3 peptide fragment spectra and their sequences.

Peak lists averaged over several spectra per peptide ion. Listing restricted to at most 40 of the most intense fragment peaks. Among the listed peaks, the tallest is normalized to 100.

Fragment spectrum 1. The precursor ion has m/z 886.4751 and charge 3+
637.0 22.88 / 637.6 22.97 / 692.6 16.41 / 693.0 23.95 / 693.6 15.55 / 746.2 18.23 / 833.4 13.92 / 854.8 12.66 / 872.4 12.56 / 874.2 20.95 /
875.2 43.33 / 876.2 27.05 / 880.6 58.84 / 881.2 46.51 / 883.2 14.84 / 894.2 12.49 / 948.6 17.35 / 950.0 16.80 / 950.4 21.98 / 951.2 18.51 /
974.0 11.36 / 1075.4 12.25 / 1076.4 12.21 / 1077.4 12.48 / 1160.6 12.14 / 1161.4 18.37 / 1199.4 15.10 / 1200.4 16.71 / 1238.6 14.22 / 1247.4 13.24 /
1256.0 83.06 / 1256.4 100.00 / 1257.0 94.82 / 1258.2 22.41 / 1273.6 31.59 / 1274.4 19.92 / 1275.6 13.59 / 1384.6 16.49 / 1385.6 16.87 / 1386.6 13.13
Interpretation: VM(+15.99)QEEIFGPLLPIVTVNSVDEAIK, probability 0.90
PTMs: oxidation on M2 | Elemental formula: C120H197N27O38S | Residues whose order the peaks leave open: V1-E4, E5-I6, F7-G8, P9-L10, P12-V14, T15-V16, N17-A22
Peaks accounted for:
637.0 22.88 n/a / 637.6 22.97 n/a / 692.6 16.41 n/a / 693.0 23.95 y13++ / 693.6 15.55 n/a / 746.2 18.23 b6+ / 833.4 13.92 b15-H2O++ / 854.8 12.66 y16++ / 872.4 12.56 n/a / 874.2 20.95 n/a /
875.2 43.33 y8+ / 876.2 27.05 y8+ 13C / 880.6 58.84 p-H2O+++ / 881.2 46.51 n/a / 883.2 14.84 y17++ or b16-H2O++ / 894.2 12.49 n/a / 948.6 17.35 n/a / 950.0 16.80 n/a / 950.4 21.98 b8+ / 951.2 18.51 n/a /
974.0 11.36 n/a / 1075.4 12.25 y10+ / 1076.4 12.21 n/a / 1077.4 12.48 y20++ / 1160.6 12.14 b10+ / 1161.4 18.37 n/a / 1199.4 15.10 b22++ / 1200.4 16.71 n/a / 1238.6 14.22 n/a / 1247.4 13.24 n/a /
1256.0 83.06 n/a / 1256.4 100.00 b23++ / 1257.0 94.82 n/a / 1258.2 22.41 n/a / 1273.6 31.59 b11+ / 1274.4 19.92 b11+ 13C / 1275.6 13.59 n/a / 1384.6 16.49 y13+ / 1385.6 16.87 y13+ 13C / 1386.6 13.13 n/a

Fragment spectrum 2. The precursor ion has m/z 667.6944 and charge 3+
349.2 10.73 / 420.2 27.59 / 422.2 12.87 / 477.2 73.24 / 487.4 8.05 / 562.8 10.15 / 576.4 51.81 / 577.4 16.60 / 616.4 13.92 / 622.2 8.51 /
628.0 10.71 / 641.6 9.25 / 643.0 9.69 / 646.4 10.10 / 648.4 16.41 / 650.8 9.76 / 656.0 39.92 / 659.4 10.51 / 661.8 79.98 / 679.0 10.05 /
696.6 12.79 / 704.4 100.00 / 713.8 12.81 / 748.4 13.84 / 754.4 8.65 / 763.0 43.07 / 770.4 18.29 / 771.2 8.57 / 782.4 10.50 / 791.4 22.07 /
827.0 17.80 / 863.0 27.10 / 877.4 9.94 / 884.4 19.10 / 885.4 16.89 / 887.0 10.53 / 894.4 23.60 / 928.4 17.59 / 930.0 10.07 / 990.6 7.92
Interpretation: TLDGGLNVIQLETAVGAAMK, probability 0.90
PTMs: none | Elemental formula: C86H149N23O29S | Residues whose order the peaks leave open: T1-V8, I9-Q10, T13-A14, A18-K20
Peaks accounted for:
349.2 10.73 y3+ / 420.2 27.59 y4+ / 422.2 12.87 n/a / 477.2 73.24 y5+ / 487.4 8.05 n/a / 562.8 10.15 b11++ / 576.4 51.81 y6+ / 577.4 16.60 y6+ 13C / 616.4 13.92 y12++ / 622.2 8.51 n/a /
628.0 10.71 n/a / 641.6 9.25 n/a / 643.0 9.69 n/a / 646.4 10.10 n/a / 648.4 16.41 n/a / 650.8 9.76 n/a / 656.0 39.92 n/a / 659.4 10.51 n/a / 661.8 79.98 p-H2O+++ / 679.0 10.05 n/a /
696.6 12.79 n/a / 704.4 100.00 b14-H2O++ / 713.8 12.81 n/a / 748.4 13.84 y8+ / 754.4 8.65 n/a / 763.0 43.07 b15++ / 770.4 18.29 b8+ / 771.2 8.57 n/a / 782.4 10.50 b16-H2O++ / 791.4 22.07 b16++ /
827.0 17.80 b17++ / 863.0 27.10 n/a / 877.4 9.94 y9+ / 884.4 19.10 n/a / 885.4 16.89 n/a / 887.0 10.53 n/a / 894.4 23.60 n/a / 928.4 17.59 n/a / 930.0 10.07 n/a / 990.6 7.92 y10+

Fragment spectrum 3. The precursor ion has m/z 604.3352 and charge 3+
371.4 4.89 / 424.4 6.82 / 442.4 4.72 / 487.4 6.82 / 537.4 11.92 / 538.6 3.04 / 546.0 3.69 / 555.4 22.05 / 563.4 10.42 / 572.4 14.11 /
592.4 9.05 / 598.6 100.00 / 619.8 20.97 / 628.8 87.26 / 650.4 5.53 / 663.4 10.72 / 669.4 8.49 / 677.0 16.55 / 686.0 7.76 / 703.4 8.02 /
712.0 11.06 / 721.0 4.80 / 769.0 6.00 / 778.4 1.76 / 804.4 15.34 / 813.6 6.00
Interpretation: SVALAILPETLDTPTNR, probability 0.90
PTMs: none | Elemental formula: C79H135N21O27 | Residues whose order the peaks leave open: S1-L4, P8-L11, D12-T13, P14-R17
Peaks accounted for:
371.4 4.89 b4+ / 424.4 6.82 b5-H2O+ / 442.4 4.72 b5+ / 487.4 6.82 y4+ / 537.4 11.92 b6-H2O+ / 538.6 3.04 b6-H2O+ 13C / 546.0 3.69 b11-H2O++ / 555.4 22.05 n/a / 563.4 10.42 y10-H2O++ / 572.4 14.11 y10++ /
592.4 9.05 n/a / 598.6 100.00 p-H2O+++ / 619.8 20.97 n/a / 628.8 87.26 y11++ / 650.4 5.53 n/a / 663.4 10.72 n/a / 669.4 8.49 n/a / 677.0 16.55 n/a / 686.0 7.76 n/a / 703.4 8.02 y6+ /
712.0 11.06 n/a / 721.0 4.80 y13++ / 769.0 6.00 n/a / 778.4 1.76 n/a / 804.4 15.34 n/a / 813.6 6.00 n/a

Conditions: Sample source (organism): Danio rerio. Method used for fragmentation: CID. Low-resolution MS/MS; allow 0.5 m/z on fragment masses.